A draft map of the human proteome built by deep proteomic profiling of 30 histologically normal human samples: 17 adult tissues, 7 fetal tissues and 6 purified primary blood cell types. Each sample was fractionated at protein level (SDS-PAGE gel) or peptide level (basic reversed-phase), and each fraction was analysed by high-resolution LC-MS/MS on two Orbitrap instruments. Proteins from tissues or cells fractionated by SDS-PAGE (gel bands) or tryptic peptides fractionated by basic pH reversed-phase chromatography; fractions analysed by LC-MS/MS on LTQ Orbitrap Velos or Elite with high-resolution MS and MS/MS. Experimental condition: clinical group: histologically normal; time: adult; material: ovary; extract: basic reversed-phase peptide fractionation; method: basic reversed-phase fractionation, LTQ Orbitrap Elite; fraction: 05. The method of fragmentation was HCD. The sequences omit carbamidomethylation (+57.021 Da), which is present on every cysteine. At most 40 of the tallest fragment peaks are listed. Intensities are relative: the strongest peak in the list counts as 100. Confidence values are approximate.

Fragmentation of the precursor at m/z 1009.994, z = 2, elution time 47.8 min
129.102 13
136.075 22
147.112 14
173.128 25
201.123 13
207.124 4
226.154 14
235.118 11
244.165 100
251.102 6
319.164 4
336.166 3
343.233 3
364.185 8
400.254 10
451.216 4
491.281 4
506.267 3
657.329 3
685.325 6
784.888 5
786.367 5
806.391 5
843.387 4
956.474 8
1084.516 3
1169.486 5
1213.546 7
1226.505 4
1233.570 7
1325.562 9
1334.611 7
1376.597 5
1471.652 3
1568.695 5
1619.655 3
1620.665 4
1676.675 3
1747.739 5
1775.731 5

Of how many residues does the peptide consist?
18 residues in total.

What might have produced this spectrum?
SIYSPHTGIQEYQDGVPK
Est. probability: 0.99

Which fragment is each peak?
129.102 -> y1-H2O, 136.075 -> immonium Y, 147.112 -> y1, 173.128 -> a2, 201.123 -> b2, 207.124 -> int. PH-CO, 226.154 -> y2-H2O, 235.118 -> int. PH, 244.165 -> y2, 251.102 -> int. YS, 336.166 -> int. PHT, 343.233 -> y3, 364.185 -> b3, 400.254 -> y4, 451.216 -> b4, 506.267 -> int. PHTGI, 657.329 -> a6, 685.325 -> b6, 784.888 -> y14++, 786.367 -> b7, 806.391 -> y7, 843.387 -> b8, 956.474 -> b9

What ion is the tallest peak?
The peak at m/z 244.165 is y2: the last 2 residues (PK), charge 1+.

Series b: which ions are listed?
b2, b3, b4, b6, b7, b8 and b9.

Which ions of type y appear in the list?
y1, y2, y3, y4, y7 and y14.